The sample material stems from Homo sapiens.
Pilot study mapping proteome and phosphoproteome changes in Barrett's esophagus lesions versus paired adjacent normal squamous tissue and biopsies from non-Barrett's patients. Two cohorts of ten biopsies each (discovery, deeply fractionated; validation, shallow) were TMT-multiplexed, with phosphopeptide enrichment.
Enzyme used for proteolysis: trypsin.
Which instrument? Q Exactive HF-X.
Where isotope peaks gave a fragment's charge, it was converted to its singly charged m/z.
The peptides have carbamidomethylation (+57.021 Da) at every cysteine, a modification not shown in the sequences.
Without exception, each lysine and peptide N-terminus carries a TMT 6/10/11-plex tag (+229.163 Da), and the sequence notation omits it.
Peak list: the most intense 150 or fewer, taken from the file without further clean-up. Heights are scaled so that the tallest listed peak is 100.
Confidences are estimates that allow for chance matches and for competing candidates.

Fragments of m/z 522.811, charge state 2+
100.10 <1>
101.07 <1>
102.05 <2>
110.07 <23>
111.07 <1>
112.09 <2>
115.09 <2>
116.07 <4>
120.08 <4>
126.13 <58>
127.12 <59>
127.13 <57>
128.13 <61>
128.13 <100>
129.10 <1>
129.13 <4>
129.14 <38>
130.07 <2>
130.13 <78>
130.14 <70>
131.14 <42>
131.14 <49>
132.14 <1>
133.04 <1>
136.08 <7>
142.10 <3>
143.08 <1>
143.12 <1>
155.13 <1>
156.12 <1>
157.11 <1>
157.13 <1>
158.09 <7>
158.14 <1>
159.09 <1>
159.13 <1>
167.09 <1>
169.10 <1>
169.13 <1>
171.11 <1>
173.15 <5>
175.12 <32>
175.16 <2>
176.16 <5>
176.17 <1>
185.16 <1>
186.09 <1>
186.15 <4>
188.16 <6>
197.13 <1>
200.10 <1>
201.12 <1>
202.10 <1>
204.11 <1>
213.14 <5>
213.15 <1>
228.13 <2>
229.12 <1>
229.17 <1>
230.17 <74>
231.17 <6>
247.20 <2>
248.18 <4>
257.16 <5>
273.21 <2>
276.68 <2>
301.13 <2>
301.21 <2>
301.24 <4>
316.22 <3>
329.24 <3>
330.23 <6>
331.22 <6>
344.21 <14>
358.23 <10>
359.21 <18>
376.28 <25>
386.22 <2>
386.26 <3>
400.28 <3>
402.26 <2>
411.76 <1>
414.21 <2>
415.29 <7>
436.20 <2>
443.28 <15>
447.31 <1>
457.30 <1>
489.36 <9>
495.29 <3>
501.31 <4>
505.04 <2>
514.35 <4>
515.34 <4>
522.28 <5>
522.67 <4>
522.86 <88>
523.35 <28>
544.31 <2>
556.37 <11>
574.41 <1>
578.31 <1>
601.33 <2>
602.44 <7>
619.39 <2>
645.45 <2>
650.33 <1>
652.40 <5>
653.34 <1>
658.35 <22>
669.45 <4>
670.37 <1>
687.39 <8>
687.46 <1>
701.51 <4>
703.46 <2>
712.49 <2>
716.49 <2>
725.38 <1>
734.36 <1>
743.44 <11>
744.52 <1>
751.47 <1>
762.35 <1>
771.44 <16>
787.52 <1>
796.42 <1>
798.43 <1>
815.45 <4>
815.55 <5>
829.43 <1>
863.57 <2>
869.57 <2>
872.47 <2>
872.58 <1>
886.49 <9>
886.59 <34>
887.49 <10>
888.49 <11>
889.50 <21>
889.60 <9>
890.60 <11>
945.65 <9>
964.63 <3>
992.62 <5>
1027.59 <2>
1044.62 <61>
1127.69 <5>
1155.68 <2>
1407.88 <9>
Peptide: QWGGLVR
Confidence: confident, 98%
Mods: only the fixed ones; Intensity explained: 60%; Bond coverage: 6 of 6; From protein: Phospholipid scramblase 3 (PLSCR3, Q9NRY6); Residues: 239-245; Taxon: Homo sapiens; Neutral mass: 1043.607 Da; Residues the ladder does not order: none
Marked peaks: Q immonium (101.07), R-NH3 immonium (112.09), tag reporter (126.13), tag reporter (127.12), tag reporter (127.13), tag reporter (128.13), tag reporter (128.13), tag reporter (129.13), tag reporter (129.14), tag reporter (130.13), tag reporter (130.14), tag reporter (131.14), tag reporter (131.14), tag reporter isotope (132.14), y1-H2O+ (157.11), y1-NH3+ (158.09), W immonium (159.09), y1+ (175.12), tag ion (230.17), tag ion isotope (231.17), y2-NH3+ (257.16), a1+ (330.23), b1+ (358.23), y5+ (501.31), b2+ (544.31), b3+ (601.33), b4+ (658.35), y6-NH3+ (670.37), y6+ (687.39), a5+ (743.44), b5+ (771.44), precursor+ (1044.62)